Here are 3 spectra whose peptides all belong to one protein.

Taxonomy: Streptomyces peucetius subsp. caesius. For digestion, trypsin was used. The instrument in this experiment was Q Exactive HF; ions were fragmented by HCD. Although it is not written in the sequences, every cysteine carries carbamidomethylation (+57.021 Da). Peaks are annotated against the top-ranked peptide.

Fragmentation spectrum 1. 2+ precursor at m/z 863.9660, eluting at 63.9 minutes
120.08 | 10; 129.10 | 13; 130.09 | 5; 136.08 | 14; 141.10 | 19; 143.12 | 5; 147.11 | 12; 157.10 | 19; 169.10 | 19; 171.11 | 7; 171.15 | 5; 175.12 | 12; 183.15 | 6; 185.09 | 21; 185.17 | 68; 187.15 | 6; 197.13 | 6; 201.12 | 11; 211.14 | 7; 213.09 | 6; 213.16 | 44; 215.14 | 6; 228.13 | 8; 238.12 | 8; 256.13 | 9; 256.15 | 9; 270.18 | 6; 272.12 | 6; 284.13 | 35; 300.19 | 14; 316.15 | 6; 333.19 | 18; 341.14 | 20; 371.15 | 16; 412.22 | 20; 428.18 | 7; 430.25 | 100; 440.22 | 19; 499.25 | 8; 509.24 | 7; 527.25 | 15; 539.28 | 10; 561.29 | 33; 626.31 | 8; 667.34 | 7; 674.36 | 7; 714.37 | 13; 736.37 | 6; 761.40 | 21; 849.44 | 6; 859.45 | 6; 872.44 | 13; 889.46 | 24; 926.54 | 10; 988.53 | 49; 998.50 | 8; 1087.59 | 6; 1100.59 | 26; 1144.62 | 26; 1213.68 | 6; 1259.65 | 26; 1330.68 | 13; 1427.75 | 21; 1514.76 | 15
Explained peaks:
- 147.11: y1 +K
- 333.19: y2 +W
- 430.25: y3 +P
- 561.29: y4 +M
- 761.40: y6 +SI
- 889.46: y7 +Q
- 988.53: y8 +V
- 1087.59: y9 +V
- 1144.62: y10 +G
- 1259.65: y11 +D
- 1330.68: y12 +A
- 1427.75: y13 +P
- 714.37: y13^2+
- 1514.76: y14 +S
- 213.16: b2 +VI
- 300.19: b3 +S
- 129.10: y1-H2O
- 130.09: y1-NH3
- 872.44: y7-NH3
- 185.17: a2
- 141.10: int PA-CO
- 157.10: int GV
- 169.10: int PA
- 185.09: int SP
- 201.12: int IS
- 228.13: int VQ
- 238.12: int SPA-H2O
- 256.13: int SPA
- 272.12: int DGV
- 341.14: int PADG
- 371.15: int SPAD
- 440.22: int PADGV
- 539.28: int PADGVV
Peptide: VISPADGVVQSIMPWK - confident

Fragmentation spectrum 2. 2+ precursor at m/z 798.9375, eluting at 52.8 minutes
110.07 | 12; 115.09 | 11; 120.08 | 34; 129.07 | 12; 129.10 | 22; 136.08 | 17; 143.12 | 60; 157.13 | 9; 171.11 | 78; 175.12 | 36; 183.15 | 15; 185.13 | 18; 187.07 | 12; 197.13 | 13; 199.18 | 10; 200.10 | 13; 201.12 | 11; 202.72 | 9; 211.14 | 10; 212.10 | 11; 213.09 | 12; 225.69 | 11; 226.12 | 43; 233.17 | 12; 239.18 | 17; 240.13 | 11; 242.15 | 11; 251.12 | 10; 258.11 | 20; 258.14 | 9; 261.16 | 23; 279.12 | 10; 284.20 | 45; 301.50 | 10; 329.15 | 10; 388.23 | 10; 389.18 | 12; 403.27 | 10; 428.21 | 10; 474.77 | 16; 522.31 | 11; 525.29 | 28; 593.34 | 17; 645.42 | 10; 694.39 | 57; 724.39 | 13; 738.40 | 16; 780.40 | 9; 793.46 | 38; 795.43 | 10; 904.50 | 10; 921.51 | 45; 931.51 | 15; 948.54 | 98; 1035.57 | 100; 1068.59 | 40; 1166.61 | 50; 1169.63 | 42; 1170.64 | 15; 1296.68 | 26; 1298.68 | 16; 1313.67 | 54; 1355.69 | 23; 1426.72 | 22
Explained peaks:
- 175.12: y1 +R
- 388.23: y3 +VN
- 525.29: y4 +H
- 738.40: y6 +NV
- 948.54: y8 +PL
- 474.77: y8^2+
- 1035.57: y9 +S
- 1166.61: y10 +M
- 1313.67: y11 +F
- 171.11: b2 +VA
- 284.20: b3 +I
- 931.51: y8-NH3
- 143.12: a2
- 157.13: int AI-CO
- 183.15: int PL-CO
- 185.13: int AI
- 211.14: int PL
- 233.17: int IF-CO
- 251.12: int FM-CO
- 261.16: int IF
- 279.12: int FM
- 110.07: immonium H
- 120.08: immonium F
Peptide: VAIFMSPLNVHVNR - confident

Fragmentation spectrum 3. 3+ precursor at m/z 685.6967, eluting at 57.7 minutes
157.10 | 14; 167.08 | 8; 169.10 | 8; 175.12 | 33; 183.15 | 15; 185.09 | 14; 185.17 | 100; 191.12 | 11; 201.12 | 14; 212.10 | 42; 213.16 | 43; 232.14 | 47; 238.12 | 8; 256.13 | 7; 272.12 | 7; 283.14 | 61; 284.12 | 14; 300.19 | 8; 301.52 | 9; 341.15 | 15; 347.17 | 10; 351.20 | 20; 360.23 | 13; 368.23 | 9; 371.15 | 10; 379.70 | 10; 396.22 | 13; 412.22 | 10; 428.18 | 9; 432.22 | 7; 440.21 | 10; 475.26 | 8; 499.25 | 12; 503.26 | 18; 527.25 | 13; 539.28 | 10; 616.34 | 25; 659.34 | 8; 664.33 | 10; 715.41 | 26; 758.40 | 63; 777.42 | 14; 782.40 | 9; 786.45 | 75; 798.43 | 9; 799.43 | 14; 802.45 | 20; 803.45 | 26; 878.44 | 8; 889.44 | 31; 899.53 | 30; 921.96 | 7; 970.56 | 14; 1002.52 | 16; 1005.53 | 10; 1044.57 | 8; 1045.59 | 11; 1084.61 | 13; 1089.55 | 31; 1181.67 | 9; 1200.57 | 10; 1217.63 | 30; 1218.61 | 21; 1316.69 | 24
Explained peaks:
- 175.12: y1 +R
- 232.14: y2 +G
- 347.17: y3 +D
- 475.26: y4 +K
- 758.40: y6 +PW
- 379.70: y6^2+
- 889.44: y7 +M
- 1002.52: y8 +I
- 1089.55: y9 +S
- 1316.69: y11 +VQ
- 878.44: y16^2+
- 921.96: y17^2+ +S
- 213.16: b2 +VI
- 300.19: b3 +S
- 1200.57: y10-NH3
- 185.17: a2
- 272.12: int DGV
- 284.12: int PAD
- 341.15: int PADG
- 371.15: int SPAD
- 440.21: int PADGV
Peptide: VISPADGVVQSIMPWKDGR - confident
Probably co-isolated: GMPNAIAVLAAADR, charge 2, m/z 685.37; its peaks: y4 432.22, y5 503.26, y6 616.34, y7 715.41, y8 786.45, y9 899.53, y10 970.56, y11 1084.61, y12 1181.67

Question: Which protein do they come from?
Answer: Phosphatidylserine decarboxylase proenzyme (psd, A0ABY6II08).

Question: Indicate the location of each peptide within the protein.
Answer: VISPADGVVQSIMPWK (76-91), VISPADGVVQSIMPWKDGR (76-94), VAIFMSPLNVHVNR (97-110).

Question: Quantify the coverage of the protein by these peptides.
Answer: Coverage: 33 of 218 residues, 15%.